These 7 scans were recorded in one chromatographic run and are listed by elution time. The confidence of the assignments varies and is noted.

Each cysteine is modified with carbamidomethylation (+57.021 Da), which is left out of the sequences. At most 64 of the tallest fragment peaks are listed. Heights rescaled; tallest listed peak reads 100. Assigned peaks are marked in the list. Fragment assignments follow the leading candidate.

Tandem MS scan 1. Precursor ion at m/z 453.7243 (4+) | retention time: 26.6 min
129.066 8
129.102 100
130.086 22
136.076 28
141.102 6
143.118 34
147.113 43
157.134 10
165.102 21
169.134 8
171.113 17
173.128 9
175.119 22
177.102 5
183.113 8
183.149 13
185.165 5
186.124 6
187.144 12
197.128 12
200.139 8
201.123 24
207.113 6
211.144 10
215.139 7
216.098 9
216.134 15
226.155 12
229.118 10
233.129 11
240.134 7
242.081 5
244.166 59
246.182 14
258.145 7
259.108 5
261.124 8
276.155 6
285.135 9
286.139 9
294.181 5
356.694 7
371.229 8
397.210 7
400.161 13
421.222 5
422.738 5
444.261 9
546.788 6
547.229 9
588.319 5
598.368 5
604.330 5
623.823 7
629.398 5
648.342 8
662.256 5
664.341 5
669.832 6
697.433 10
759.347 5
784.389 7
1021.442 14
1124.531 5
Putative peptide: unknown

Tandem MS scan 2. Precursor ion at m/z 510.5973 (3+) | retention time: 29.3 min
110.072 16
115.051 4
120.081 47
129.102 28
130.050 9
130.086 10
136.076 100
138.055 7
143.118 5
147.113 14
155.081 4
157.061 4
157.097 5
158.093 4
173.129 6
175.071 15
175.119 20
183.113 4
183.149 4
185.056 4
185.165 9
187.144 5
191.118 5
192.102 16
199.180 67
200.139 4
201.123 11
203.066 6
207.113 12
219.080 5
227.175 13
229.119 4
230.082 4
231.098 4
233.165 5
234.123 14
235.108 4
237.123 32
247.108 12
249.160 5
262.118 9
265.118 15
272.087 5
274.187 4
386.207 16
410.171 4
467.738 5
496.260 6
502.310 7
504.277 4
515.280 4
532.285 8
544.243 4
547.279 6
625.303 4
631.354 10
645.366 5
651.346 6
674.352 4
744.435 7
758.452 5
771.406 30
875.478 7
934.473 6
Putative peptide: unidentified

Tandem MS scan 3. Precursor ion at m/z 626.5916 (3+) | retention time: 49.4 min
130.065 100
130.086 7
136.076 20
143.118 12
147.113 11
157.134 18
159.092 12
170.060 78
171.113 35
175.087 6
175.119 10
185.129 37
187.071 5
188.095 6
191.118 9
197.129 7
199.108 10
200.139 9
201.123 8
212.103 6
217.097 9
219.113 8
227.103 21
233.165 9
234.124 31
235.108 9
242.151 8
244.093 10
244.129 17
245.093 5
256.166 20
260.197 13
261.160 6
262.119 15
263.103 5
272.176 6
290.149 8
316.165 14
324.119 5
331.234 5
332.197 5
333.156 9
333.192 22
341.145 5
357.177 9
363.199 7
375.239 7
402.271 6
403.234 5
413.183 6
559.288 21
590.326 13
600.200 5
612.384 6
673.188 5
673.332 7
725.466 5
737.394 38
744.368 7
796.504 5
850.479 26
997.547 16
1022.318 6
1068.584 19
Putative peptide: no peptide assigned

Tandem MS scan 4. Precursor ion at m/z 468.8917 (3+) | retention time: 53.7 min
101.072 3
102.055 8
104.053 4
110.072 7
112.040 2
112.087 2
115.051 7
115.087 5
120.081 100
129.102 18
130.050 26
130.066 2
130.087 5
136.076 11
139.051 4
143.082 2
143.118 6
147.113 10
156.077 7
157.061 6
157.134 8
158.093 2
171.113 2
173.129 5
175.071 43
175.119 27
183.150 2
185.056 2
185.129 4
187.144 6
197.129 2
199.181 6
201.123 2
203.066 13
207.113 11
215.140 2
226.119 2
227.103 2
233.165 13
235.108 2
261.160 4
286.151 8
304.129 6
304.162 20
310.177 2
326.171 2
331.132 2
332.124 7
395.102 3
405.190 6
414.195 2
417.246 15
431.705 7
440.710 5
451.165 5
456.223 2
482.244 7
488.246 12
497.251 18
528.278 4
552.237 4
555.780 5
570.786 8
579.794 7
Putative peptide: unidentified

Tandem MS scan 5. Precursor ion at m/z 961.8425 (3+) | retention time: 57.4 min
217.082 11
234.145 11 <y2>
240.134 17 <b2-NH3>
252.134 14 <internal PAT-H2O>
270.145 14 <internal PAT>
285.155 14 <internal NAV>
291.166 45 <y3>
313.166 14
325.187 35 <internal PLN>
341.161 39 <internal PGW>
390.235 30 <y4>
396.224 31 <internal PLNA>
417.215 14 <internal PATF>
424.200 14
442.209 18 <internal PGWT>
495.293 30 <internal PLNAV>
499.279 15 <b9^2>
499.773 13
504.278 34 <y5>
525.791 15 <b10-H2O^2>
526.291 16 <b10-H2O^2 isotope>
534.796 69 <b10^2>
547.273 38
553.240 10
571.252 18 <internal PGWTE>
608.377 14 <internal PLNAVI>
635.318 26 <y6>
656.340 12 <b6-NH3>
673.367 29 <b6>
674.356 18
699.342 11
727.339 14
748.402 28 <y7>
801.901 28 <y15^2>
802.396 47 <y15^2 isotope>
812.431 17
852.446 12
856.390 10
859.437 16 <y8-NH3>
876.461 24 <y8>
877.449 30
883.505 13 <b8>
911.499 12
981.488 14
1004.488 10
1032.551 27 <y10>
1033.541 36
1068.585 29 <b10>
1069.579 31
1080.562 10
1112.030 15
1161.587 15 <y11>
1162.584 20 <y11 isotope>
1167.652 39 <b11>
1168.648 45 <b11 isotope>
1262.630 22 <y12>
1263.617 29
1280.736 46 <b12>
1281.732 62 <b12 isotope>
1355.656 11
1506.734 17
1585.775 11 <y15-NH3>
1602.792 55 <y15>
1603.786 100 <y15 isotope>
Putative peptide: KQPATFPLNAVIPGWTEGVQLMNVGSK with an M+1 precursor
Reliability: 90%
Stretches of unproven order: K1-F6, P7-L8, P13-W15, G18-V19, S26-K27

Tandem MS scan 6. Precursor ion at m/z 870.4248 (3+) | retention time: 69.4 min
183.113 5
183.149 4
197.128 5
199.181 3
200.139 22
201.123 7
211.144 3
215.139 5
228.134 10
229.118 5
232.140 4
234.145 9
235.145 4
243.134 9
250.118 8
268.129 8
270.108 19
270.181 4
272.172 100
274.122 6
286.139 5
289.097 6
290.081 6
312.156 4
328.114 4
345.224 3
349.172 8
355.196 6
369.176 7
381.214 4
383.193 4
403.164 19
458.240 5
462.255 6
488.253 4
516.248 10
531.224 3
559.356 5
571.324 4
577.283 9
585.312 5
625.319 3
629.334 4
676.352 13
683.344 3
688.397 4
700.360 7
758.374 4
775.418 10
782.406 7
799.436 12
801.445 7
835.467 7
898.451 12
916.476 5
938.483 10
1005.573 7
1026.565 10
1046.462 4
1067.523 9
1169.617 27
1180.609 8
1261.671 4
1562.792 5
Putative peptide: unidentified

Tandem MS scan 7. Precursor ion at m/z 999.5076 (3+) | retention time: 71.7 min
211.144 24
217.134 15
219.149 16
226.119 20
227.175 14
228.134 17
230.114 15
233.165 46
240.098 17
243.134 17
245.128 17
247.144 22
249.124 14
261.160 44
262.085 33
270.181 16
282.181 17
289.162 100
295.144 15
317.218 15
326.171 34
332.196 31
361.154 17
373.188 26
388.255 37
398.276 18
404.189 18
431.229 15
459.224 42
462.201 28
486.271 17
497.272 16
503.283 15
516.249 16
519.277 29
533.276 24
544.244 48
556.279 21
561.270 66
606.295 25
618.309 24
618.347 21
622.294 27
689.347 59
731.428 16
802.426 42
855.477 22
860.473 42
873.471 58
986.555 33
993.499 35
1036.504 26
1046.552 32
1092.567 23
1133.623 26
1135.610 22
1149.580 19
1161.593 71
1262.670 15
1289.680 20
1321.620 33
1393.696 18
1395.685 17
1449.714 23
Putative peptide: not identified

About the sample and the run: Organism: Aliivibrio salmonicida LFI1238. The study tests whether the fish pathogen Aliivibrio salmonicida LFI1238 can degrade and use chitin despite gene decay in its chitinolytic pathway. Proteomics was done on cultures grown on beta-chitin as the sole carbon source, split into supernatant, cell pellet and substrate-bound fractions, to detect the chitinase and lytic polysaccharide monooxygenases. Sample conditions: strain: LFI1238; medium: minimal medium with 1% beta-chitin as sole carbon source; time: mid-exponential phase. The enzyme used for digestion was trypsin. MS2 spectra: HCD, acquired on Q Exactive.